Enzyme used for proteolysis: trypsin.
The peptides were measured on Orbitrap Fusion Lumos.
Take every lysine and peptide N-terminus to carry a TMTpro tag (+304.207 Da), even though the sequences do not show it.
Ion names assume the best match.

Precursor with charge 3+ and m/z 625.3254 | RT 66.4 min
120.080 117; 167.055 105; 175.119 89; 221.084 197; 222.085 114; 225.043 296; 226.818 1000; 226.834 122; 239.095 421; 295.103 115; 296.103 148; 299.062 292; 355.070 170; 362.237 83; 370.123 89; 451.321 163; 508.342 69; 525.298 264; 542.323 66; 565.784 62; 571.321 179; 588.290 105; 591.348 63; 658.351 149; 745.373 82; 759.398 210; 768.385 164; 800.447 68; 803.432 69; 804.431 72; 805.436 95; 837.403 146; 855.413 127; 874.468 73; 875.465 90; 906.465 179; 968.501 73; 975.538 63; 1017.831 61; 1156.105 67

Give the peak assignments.
| m/z | ion |
|---|---|
| 120.080 | immonium F |
| 175.119 | y1 |
| 362.237 | b1 |
| 525.298 | b2 |
| 571.321 | y5 |
| 658.351 | y6 |
| 759.398 | y7 |
| 768.385 | b4 |
| 837.403 | b5-18 |
| 855.413 | b5 |
| 906.465 | y8 |
| 968.501 | b6 |

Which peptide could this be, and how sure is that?
GYQDSLFTSPEVAR (confidence 99%)

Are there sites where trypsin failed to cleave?
No missed cleavages.

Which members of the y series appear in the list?
y1, y5, y6, y7 and y8.